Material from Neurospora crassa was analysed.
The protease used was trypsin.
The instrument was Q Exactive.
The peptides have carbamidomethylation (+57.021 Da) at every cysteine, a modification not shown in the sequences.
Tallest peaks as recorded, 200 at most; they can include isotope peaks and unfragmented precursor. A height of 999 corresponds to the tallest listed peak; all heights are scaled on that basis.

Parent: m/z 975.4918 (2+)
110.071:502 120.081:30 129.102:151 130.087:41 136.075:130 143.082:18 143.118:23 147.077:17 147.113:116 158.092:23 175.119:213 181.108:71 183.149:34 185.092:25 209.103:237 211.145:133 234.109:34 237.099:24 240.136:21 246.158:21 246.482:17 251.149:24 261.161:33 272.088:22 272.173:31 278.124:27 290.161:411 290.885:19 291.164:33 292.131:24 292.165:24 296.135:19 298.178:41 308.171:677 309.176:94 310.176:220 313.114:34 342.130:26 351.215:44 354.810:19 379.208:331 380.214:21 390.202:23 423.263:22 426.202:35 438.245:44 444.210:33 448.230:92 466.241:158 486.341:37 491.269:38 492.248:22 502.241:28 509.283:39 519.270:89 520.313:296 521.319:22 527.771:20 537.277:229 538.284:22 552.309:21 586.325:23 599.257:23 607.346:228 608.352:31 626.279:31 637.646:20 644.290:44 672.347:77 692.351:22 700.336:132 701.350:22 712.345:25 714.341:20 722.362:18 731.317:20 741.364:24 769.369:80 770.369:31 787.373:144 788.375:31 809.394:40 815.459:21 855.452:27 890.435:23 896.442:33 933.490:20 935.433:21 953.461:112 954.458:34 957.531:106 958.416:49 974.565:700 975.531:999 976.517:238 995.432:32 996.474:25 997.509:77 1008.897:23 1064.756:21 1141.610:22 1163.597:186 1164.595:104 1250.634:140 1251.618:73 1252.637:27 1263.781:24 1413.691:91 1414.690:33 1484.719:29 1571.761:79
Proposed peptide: GIHASAYSPLGSSDSPLYK [90%]
Precursor mass error: +8.2 ppm
Explained intensity: 64%
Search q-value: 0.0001
From protein: Aldose reductase (gcy-3, Q7RY53)
Residues: 220-238
Protein's organism: Neurospora crassa
Ion assignments: 110.07: imm. H; 129.10: y1-H2O+; 130.09: y1-NH3+; 136.08: imm. Y; 143.12: a2+; 147.11: y1+; 181.11: int(HA-CO); 183.15: int(PL-CO); 185.09: int(SP); 209.10: int(HA); 211.15: int(PL); 251.15: int(IH); 278.12: int(HAS-H2O); 290.16: b3-H2O+; 291.16: b3-H2O+ M+1; 292.17: y2-H2O+; 296.14: int(HAS); 298.18: int(SPL); 308.17: b3+; 309.18: b3+ M+1; 310.18: y2+; 351.22: a4+; 379.21: b4+; 380.21: b4+ M+1; 423.26: y3+; 438.25: a5+; 448.23: b5-H2O+; 466.24: b5+; 509.28: a6+; 519.27: b6-H2O+; 520.31: y4+; 521.32: y4+ M+1; 527.77: b11++; 537.28: b6+; 538.28: b6+ M+1; 607.35: y5+; 608.35: y5+ M+1; 672.35: a7+; 700.34: b7+; 722.36: y6+; 769.37: b8-H2O+; 770.37: b8-H2O+ M+1; 787.37: b8+; 788.38: b8+ M+1; 809.39: y7+; 890.44: y17++; 896.44: y8+; 935.43: y9-H2O+; 953.46: y9+; 954.46: y9+ M+1; 997.51: b10+; 1163.60: y11+; 1164.60: y11+ M+1; 1250.63: y12+; 1413.69: y13+; 1414.69: y13+ M+1; 1484.72: y14+; 1571.76: y15+